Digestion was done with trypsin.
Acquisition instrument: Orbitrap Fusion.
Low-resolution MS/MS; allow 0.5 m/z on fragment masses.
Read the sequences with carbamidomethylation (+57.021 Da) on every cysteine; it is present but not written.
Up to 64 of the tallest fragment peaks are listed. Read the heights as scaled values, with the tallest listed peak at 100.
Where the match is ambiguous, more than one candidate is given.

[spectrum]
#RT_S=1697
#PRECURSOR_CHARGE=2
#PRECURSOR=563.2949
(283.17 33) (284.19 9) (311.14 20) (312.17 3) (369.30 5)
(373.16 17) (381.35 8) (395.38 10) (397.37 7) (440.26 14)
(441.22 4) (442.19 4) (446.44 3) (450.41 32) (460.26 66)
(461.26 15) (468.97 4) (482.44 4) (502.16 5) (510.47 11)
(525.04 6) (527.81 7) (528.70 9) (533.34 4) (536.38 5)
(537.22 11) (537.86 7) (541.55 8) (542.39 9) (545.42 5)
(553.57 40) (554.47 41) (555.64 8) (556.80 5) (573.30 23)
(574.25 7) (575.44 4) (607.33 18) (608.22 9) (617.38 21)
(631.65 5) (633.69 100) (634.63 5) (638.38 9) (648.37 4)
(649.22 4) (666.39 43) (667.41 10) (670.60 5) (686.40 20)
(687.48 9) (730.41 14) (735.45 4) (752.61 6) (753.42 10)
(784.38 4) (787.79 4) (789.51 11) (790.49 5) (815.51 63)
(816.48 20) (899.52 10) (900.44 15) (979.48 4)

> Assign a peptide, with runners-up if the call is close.
1. FYELLSPEK	high

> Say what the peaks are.
a2 = 283.17 | b2 = 311.14 | y3 = 373.16 | b3 = 440.26 | b3 M+1 = 441.22 | y4 = 460.26 | y4 M+1 = 461.26 | precursor-H2O²⁺ = 554.47 | y5 = 573.30 | y5 M+1 = 574.25 | a5 = 638.38 | b5-H2O = 648.37 | b5 = 666.39 | b5 M+1 = 667.41 | y6 = 686.40 | y6 M+1 = 687.48 | b6-H2O = 735.45 | b6 = 753.42 | y7 = 815.51 | y7 M+1 = 816.48 | b8 = 979.48